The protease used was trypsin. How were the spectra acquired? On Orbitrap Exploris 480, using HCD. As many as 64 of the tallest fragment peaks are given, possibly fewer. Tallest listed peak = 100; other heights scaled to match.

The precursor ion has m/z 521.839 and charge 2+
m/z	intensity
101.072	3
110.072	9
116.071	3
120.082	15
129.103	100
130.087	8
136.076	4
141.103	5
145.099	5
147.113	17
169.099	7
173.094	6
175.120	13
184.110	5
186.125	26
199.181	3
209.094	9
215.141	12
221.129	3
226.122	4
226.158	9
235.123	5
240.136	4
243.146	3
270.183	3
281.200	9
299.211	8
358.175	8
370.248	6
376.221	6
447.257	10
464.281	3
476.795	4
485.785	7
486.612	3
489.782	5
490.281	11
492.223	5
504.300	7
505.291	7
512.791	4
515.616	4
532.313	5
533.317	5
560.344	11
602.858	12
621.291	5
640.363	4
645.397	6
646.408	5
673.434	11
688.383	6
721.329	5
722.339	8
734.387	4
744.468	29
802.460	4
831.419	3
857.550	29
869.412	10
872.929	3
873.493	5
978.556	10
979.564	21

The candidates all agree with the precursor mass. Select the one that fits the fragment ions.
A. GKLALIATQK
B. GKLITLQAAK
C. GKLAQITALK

Pick A, GKLALIATQK. In terms of matched b and y ions, the counts are 10 for A, 5 for B and 7 for C.

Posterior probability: 99%
Ion assignments: 101.07 imm Q | 129.10 y1-H2O | 130.09 y1-NH3 | 147.11 y1 | 169.10 b2-NH3 | 186.13 b2 | 281.20 b3-H2O | 299.21 b3 | 370.25 b4 | 376.22 y3 | 447.26 y4 | 560.34 y5 | 673.43 y6 | 744.47 y7 | 857.55 y8